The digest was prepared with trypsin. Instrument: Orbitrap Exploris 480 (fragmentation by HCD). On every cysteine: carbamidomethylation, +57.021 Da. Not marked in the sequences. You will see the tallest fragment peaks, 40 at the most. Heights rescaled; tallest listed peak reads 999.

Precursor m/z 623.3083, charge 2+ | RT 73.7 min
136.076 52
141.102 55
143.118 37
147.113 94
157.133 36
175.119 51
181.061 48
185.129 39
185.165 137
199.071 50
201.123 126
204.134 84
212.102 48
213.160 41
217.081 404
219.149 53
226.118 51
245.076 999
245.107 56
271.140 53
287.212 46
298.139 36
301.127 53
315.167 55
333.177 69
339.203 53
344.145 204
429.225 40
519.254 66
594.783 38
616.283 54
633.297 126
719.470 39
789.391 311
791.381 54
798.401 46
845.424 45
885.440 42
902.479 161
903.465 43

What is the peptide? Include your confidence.
DEVIGVNWEGK
Est. probability: 99%

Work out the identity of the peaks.
147.113: y1 | 185.165: int VI-28 | 204.134: y2 | 213.160: int VI | 217.081: a2 | 245.076: b2 | 271.140: int GVN | 301.127: int NW | 315.167: y3-18 | 333.177: y3 | 344.145: b3 | 519.254: y4 | 633.297: y5 | 789.391: y7 | 885.440: y8-17 | 902.479: y8